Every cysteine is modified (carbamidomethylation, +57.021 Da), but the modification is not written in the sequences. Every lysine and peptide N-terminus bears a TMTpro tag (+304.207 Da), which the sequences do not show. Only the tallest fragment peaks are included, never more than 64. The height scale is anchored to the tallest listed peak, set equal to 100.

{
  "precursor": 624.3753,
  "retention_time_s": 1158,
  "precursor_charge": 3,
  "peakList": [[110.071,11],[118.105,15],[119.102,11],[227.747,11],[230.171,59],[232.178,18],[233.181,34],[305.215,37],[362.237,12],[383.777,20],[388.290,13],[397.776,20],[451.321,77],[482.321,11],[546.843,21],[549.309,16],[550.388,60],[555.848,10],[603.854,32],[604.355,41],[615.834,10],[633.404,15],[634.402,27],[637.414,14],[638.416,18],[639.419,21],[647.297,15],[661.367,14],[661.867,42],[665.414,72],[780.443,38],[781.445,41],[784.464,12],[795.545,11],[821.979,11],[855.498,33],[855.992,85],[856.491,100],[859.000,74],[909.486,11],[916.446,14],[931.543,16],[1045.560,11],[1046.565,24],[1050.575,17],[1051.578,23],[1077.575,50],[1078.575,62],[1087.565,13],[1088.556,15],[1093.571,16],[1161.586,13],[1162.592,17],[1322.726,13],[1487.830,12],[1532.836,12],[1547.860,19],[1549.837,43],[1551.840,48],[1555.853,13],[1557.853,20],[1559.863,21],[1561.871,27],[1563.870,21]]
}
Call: GKPAEN[Deamidated]DVK 0.99
Mods: deamidation on N6; Chemical formula: C64[13C]21H142N14[15N]6O25; Calculated monoisotopic mass: 1870.0982 Da; Share of listed intensity explained: 30%; Backbone bonds with an ion: 7 of 8; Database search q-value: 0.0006; Protein match: Ubiquitin-like domain-containing CTD phosphatase 1 (UBLCP1, Q8WVY7); Measured neutral mass: 1870.104 Da; Order taken from the database: P3-A4
Fragment annotation: y1 (451.321), y2 (550.388), y3 (665.414), y4 (780.443), y5 (909.486), y7 (1077.575), b1 (362.237), b2^2+ (397.776), b6^2+ (603.854), b7^2+ (661.367), whole tag (305.215), b6^2+ 13C (604.355), y7 13C (1078.575)

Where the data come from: The sample was sourced from Homo sapiens. Sample details: material: cells. The sample was digested using trypsin. Precursor fragmentation: HCD.